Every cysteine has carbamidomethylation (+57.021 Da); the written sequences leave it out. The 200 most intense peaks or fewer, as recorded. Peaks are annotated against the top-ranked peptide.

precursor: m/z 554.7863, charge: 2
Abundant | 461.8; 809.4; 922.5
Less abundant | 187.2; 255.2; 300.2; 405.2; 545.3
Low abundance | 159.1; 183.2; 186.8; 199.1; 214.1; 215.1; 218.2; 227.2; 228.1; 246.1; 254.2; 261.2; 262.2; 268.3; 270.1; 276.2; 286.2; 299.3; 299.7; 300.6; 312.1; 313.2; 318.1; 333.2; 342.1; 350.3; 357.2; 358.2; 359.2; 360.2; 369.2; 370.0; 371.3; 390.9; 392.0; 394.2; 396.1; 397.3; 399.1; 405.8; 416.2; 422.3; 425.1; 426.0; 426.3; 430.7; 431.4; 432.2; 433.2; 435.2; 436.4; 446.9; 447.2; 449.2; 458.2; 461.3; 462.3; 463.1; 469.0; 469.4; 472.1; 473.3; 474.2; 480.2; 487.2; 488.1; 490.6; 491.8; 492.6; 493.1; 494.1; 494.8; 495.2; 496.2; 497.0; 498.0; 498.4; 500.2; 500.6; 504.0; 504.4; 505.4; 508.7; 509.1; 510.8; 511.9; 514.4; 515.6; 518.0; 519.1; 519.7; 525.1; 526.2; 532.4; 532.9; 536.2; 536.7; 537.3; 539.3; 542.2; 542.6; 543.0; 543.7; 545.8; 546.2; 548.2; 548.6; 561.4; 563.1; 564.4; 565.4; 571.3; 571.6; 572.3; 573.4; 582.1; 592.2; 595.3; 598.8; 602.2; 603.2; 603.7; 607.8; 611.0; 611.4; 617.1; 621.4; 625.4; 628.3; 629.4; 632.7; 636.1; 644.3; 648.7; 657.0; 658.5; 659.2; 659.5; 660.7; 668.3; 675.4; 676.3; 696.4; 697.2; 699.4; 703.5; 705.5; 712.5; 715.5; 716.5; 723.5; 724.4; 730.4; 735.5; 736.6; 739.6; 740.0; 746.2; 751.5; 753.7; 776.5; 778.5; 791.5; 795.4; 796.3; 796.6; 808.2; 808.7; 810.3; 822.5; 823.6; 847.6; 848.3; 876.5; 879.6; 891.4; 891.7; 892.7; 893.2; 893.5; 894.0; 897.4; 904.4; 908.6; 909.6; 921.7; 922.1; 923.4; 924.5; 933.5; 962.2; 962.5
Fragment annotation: y7 = 809.4; y7 2+ = 405.2; y8 +L = 922.5; y8 2+ = 461.8; b2 +SV = 187.2; b3 +L = 300.2; a2 = 159.1; parent-H2O 2+ = 545.8; y7 isotope = 810.3; y8 isotope = 923.4
Best match: SVLPTMFDAK, 99%
Matched intensity: 60%; Bonds covered: 2 of 9; Species: Prymnesium parvum; Precursor neutral mass: 1107.558 Da; Order not fixed by the main ion series: S1-V2, P4-K10

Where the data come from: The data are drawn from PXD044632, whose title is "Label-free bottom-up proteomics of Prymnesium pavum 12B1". Organism: Prymnesium parvum. Conditions of this sample: strain: 12B1; material: lyophilized cell pellet; extract: tryptic peptides (urea/SDS lysate). The proteins had been digested by trypsin. Fragmentation: CID; instrument: Orbitrap Fusion. Fragment m/z values are accurate only to about 0.5.